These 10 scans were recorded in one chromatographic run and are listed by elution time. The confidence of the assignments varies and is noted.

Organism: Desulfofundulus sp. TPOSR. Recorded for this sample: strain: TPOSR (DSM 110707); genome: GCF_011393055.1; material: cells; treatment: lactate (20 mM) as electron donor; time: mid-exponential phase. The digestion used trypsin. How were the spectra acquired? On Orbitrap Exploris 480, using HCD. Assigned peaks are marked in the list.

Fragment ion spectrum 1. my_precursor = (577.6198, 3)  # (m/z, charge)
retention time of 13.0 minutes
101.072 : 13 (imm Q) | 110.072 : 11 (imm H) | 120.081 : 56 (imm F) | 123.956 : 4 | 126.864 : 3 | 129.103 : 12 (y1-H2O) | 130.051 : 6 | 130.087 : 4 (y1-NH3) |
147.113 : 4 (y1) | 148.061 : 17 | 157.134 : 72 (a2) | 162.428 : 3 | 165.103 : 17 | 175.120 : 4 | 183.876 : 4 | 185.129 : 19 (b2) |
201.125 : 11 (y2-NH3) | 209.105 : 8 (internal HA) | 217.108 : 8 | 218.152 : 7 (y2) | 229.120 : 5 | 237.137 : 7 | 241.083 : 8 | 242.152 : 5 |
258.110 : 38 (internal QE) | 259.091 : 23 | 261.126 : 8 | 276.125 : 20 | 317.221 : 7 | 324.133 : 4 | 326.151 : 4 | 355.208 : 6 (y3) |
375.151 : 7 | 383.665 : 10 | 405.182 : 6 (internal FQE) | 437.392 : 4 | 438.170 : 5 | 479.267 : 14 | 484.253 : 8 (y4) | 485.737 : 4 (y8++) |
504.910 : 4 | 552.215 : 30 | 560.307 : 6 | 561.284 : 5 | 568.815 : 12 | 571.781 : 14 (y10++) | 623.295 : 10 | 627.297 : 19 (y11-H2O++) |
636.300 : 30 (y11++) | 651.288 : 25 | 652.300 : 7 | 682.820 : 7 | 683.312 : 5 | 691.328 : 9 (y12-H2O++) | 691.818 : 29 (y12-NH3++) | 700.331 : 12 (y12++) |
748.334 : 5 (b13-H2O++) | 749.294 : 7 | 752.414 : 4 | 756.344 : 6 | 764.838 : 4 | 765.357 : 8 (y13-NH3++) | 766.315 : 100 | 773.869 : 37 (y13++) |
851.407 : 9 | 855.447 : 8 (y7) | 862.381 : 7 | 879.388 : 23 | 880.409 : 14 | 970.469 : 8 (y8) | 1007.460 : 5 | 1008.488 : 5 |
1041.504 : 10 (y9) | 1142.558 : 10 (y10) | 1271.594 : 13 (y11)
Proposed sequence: AIFQETADNEKEHAK - confident, 99%
Calculated mass: 1729.8271 Da; Precursor error: +6.0 ppm; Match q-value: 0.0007

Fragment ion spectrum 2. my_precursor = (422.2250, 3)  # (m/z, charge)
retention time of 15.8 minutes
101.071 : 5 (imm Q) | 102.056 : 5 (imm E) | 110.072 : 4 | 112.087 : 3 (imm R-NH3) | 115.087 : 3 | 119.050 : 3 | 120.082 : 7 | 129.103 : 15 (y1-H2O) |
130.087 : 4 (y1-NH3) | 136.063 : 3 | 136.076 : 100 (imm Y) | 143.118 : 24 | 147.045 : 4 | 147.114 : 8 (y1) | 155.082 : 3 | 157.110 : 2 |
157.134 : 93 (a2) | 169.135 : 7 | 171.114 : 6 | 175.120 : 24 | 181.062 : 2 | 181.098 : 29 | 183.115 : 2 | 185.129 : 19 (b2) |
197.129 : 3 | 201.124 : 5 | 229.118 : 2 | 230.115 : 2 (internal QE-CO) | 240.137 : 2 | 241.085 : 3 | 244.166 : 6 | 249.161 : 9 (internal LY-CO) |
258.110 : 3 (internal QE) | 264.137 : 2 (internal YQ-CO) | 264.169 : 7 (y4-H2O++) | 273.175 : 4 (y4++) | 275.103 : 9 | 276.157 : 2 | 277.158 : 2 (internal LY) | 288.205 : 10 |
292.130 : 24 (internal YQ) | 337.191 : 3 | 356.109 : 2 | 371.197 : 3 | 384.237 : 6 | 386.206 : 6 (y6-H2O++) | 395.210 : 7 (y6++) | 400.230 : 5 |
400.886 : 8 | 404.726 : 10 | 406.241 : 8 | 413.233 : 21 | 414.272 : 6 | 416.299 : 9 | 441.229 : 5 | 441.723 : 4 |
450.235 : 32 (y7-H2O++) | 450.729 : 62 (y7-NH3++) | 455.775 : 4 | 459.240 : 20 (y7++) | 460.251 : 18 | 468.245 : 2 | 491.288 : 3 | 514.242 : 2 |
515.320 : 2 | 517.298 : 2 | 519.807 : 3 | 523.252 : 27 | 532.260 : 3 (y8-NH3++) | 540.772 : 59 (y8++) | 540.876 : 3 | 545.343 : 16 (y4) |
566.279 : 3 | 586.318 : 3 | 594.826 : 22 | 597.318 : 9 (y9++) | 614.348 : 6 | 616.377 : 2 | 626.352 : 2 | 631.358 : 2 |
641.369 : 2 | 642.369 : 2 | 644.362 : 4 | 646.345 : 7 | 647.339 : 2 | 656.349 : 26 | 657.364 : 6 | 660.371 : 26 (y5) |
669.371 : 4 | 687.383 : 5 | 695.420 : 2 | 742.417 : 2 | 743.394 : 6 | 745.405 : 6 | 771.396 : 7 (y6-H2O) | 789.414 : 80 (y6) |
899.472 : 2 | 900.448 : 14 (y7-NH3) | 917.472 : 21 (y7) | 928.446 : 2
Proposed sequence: ALYQEDRD(me)LK - leaning, 65%; or ALYQEDR(me)DLK - doubtful, 20%
Same sequence; the site is what is uncertain.

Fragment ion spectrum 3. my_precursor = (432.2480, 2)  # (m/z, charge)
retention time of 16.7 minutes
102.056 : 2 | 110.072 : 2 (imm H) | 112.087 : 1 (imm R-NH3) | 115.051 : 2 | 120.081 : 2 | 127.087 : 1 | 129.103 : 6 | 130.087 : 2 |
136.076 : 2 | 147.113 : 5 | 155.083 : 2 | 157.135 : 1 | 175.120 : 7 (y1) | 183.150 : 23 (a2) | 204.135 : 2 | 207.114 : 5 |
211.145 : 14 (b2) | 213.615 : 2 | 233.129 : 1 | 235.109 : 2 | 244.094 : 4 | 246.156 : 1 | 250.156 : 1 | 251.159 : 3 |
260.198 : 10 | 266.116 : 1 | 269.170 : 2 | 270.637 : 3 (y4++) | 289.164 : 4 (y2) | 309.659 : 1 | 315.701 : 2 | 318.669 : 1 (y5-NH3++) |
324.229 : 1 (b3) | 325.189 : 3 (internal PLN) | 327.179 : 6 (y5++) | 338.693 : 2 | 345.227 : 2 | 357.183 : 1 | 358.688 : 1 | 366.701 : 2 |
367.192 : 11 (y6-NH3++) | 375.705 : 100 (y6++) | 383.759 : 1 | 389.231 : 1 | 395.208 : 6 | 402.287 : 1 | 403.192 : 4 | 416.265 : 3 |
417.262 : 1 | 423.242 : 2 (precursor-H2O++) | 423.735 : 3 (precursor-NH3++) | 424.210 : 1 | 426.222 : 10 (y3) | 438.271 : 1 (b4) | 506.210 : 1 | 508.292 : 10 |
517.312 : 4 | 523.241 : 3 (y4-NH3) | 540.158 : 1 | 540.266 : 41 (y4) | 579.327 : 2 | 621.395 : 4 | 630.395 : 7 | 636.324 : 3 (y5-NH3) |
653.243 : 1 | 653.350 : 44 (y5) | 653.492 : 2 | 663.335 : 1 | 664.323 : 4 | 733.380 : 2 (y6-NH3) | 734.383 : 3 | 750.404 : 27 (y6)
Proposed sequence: LPLNHNR - confident, 99%
Calculated mass: 862.4773 Da; Precursor error: +4.8 ppm; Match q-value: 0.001

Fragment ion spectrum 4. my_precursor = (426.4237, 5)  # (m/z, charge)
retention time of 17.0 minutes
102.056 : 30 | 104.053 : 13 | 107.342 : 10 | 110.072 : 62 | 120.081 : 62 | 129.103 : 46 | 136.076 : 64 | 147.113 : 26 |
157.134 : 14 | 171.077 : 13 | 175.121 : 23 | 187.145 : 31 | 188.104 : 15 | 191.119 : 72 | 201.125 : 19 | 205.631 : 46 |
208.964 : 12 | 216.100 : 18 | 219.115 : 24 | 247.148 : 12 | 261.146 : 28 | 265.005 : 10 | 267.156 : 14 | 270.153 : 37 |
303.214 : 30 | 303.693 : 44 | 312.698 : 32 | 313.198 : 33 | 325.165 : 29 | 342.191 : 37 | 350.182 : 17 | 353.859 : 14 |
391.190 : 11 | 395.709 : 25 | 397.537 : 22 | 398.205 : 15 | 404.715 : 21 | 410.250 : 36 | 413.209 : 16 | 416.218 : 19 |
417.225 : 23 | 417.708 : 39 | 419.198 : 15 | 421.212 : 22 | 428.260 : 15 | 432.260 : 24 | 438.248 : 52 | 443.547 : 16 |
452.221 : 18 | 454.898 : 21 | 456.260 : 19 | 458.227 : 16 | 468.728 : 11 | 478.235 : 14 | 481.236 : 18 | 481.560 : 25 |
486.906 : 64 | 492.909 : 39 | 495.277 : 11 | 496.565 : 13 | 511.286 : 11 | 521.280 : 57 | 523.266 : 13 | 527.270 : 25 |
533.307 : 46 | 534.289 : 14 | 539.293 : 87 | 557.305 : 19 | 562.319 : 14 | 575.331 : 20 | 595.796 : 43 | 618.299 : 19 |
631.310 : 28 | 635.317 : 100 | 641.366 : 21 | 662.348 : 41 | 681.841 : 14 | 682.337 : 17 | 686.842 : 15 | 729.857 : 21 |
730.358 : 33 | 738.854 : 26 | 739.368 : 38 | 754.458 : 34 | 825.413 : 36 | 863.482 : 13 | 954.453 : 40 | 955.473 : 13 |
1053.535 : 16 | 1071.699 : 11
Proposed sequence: no confident match

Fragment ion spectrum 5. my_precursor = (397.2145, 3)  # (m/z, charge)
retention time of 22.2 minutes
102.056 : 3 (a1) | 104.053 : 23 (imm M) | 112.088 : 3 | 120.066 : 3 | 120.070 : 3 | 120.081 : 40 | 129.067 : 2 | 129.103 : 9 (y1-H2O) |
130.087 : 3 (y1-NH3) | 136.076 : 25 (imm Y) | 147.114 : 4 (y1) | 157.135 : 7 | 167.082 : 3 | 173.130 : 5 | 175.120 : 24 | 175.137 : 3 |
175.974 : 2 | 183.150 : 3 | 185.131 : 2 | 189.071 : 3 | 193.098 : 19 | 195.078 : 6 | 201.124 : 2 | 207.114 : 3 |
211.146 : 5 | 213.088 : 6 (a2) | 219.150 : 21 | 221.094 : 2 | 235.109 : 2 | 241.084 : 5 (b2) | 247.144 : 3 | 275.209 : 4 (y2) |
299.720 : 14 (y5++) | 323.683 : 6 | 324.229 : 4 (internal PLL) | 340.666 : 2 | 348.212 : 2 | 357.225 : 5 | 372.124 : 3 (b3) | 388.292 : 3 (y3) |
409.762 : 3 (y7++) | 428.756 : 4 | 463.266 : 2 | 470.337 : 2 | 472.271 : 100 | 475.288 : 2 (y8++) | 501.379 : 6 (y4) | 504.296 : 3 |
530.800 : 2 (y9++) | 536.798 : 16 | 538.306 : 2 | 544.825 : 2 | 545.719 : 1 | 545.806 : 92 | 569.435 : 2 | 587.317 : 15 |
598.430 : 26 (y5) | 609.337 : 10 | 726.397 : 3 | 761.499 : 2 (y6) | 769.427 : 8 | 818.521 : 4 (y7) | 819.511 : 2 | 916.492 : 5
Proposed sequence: EE(-h2o)MGYPLLKK - leaning, 75%; or E(-h2o)EMGYPLLKK - doubtful, 10%
Same sequence; the site is what is uncertain.

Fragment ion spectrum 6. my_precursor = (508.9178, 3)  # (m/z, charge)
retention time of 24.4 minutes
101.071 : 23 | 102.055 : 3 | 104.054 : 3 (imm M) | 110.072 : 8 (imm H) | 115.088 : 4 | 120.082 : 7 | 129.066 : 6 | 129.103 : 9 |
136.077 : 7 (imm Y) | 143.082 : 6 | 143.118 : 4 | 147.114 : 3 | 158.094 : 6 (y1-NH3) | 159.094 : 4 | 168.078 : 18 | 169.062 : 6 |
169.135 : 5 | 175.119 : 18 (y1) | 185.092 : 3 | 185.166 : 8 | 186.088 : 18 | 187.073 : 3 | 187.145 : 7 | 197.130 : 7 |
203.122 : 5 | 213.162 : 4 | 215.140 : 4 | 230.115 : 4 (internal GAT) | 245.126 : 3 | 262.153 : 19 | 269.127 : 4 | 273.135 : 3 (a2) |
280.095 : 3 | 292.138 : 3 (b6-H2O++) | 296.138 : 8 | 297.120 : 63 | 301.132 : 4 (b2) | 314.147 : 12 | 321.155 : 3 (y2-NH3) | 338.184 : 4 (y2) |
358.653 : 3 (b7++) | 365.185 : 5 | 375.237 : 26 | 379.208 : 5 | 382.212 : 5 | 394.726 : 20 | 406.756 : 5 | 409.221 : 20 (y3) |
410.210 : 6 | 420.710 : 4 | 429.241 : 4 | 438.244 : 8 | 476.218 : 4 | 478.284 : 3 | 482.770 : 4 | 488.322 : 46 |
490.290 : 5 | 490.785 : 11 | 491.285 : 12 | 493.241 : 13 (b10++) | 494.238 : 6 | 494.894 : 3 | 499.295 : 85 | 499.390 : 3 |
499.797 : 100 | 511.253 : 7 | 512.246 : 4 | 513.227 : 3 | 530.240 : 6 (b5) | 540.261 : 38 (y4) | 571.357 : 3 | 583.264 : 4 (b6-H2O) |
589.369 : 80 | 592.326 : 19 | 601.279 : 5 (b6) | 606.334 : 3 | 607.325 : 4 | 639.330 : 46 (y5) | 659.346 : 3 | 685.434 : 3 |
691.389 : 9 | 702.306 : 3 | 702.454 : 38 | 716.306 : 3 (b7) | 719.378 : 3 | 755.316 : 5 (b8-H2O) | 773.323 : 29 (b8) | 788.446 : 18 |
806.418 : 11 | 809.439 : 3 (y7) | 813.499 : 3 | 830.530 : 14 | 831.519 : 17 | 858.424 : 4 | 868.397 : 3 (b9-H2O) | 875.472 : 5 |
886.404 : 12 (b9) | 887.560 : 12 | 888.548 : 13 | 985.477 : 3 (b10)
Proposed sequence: HYGATADGIVMAYR - confident, 99%
Calculated mass: 1523.7191 Da; Precursor error: +8.2 ppm; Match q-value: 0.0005

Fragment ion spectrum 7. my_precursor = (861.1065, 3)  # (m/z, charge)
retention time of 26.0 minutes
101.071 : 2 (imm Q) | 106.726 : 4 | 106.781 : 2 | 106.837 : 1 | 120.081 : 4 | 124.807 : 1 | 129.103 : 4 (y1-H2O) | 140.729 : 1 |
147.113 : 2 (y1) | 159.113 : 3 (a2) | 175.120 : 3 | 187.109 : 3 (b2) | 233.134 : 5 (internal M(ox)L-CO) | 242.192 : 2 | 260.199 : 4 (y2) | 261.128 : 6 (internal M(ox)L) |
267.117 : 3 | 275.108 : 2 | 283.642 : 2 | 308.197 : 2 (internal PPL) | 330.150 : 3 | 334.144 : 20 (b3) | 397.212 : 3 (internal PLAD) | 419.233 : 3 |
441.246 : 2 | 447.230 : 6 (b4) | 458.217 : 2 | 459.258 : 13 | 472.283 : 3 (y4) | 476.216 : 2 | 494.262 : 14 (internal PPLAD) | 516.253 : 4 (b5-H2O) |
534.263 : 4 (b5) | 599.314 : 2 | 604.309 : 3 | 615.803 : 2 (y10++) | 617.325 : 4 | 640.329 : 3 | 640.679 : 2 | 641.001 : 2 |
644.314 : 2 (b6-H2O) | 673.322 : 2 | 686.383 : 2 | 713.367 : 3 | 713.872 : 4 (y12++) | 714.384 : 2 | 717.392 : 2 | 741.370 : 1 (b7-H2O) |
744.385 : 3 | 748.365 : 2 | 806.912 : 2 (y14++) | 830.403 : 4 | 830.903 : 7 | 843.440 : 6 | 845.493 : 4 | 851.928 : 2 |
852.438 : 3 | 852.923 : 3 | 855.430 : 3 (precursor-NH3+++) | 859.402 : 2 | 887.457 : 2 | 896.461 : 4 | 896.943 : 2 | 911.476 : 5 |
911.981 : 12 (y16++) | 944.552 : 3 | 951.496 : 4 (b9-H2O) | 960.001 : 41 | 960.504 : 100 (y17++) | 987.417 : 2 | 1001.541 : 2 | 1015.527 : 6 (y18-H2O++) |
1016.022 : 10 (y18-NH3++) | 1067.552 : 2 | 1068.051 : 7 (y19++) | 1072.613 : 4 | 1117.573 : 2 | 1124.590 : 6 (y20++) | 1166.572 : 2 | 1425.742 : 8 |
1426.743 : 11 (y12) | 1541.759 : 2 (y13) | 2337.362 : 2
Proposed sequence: SVM(ox)LSQPPLADPVSQERQ(deam)EPDLK - fairly confident, 85%; or SVM(ox)LSQPPLADPVSQ(deam)ERQEPDLK - doubtful, 10%
Same sequence; the site is what is uncertain.
Calculated mass: 2580.2741 Da; Precursor error: +9.1 ppm

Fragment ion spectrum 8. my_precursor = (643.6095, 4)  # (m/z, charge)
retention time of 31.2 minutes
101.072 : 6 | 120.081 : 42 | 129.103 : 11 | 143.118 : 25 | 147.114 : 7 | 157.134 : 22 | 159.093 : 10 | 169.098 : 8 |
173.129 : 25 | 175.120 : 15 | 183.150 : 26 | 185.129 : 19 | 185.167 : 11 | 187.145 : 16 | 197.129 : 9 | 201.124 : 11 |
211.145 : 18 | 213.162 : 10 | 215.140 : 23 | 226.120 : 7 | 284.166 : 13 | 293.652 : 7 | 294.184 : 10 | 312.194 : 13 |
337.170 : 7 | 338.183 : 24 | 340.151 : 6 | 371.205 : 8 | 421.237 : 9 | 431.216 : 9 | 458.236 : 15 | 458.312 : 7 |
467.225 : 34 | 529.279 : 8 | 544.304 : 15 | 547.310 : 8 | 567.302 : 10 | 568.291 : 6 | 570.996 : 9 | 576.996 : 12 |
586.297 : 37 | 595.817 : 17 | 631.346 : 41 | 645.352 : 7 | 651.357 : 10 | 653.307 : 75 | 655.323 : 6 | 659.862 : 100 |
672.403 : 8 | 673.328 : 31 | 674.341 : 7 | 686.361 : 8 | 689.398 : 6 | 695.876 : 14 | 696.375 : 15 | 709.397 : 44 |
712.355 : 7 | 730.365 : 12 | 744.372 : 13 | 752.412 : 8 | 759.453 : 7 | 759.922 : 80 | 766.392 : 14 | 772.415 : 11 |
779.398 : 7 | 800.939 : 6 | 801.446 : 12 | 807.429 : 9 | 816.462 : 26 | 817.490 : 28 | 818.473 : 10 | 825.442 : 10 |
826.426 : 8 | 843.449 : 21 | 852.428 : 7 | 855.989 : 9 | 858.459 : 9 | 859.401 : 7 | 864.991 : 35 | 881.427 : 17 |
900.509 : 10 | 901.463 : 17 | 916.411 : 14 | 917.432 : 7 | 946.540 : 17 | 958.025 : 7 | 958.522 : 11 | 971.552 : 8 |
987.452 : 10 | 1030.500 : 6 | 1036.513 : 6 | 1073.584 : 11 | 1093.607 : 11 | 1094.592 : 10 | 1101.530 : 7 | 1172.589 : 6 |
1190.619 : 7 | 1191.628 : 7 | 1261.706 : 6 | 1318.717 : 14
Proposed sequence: not identified

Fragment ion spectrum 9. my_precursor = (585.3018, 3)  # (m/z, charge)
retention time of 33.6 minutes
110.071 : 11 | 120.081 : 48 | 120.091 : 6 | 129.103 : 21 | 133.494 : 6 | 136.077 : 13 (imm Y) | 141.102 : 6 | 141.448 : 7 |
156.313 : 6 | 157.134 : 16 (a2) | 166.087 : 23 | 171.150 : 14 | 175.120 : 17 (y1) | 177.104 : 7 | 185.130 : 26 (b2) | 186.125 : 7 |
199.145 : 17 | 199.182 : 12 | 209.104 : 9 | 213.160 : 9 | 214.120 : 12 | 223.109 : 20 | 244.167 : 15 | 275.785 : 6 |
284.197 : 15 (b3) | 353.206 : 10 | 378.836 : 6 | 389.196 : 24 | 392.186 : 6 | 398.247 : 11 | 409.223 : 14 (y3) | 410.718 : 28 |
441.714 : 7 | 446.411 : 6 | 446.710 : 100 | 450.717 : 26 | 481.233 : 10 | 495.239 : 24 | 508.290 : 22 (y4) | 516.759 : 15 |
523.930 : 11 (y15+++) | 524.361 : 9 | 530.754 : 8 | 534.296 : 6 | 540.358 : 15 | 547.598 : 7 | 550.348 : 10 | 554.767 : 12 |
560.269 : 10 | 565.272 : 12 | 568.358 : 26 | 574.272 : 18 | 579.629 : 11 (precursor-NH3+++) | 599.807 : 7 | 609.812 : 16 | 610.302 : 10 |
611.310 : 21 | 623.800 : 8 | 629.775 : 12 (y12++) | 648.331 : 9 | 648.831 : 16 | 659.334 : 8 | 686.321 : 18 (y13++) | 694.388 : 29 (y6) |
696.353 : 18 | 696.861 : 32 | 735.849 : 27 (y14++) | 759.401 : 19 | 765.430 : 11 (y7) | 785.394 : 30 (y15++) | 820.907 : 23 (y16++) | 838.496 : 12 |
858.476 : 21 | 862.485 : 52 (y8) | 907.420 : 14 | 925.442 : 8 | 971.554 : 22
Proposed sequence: LAVVLAGDDPASVVYAR with a calcium ion in place of two protons (+37.947 Da) (unlocalised) - fairly confident, 90%

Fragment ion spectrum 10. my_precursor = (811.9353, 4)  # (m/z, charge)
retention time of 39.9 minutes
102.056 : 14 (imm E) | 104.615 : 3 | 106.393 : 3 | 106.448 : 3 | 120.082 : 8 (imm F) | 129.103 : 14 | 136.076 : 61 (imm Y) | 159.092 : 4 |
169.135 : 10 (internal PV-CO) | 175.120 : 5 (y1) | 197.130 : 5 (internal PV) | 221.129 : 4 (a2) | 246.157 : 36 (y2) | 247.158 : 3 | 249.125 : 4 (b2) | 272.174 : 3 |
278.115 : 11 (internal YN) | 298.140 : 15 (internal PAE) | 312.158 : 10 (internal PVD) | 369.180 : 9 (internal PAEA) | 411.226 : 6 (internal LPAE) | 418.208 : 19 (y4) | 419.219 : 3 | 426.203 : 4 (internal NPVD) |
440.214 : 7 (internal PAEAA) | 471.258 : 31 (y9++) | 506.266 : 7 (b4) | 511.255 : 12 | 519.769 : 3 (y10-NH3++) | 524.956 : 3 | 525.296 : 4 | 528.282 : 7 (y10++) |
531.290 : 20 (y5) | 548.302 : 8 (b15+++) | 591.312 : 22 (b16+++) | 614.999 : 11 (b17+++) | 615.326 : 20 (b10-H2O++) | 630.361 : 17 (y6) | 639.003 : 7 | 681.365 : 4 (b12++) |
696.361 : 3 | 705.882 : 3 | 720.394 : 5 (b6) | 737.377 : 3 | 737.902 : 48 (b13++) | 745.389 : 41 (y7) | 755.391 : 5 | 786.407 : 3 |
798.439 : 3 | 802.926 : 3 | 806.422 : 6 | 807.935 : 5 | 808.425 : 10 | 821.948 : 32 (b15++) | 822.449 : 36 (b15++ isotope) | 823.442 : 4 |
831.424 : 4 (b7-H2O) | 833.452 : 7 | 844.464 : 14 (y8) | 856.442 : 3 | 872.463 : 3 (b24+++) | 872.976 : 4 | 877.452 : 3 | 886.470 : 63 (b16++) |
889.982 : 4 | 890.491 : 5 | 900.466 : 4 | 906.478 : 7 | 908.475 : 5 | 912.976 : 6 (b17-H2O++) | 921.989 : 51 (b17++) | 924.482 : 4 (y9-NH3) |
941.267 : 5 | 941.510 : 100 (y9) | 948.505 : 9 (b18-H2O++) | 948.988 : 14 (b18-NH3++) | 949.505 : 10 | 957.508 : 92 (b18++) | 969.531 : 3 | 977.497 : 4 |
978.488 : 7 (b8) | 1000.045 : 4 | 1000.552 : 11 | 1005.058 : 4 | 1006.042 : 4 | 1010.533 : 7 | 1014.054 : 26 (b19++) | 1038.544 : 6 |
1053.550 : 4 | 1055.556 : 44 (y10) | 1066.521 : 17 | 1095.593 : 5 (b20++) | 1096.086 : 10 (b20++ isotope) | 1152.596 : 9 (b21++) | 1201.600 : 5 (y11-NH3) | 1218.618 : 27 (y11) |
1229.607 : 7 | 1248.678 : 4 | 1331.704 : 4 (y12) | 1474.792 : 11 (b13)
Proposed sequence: FTKETIED(me)LRGGLPAEAALYNPVDVLGDAR - leaning, 75%; or FTKETIE(me)DLRGGLPAEAALYNPVDVLGDAR - doubtful, 10%
Same sequence; the site is what is uncertain.